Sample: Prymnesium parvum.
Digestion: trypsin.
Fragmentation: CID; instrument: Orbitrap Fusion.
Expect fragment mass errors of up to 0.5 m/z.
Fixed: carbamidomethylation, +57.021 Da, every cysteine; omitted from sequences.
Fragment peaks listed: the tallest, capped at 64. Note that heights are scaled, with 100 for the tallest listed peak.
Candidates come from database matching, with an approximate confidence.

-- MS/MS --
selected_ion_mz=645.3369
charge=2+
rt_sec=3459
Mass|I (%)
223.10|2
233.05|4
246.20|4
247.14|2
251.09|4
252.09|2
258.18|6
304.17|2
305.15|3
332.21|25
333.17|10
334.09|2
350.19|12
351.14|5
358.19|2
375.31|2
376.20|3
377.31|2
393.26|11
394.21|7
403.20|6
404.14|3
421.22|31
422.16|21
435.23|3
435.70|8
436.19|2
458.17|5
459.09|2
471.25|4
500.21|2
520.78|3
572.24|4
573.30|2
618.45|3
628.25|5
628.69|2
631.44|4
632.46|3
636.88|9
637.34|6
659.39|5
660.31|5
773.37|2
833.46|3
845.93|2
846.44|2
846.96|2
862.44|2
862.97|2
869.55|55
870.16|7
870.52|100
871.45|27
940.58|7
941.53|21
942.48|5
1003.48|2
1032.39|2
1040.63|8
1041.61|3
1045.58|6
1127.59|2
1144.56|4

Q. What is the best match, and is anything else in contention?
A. YSVAPISNPDVK, 99%

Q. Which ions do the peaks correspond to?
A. 223.10 = a2, 233.05 = b2-H2O, 246.20 = y2, 251.09 = b2, 332.21 = b3-H2O, 350.19 = b3, 393.26 = a4, 403.20 = b4-H2O, 421.22 = b4, 435.70 = y8²⁺, 458.17 = y4, 572.24 = y5, 631.44 = b6, 659.39 = y6, 869.55 = y8, 940.58 = y9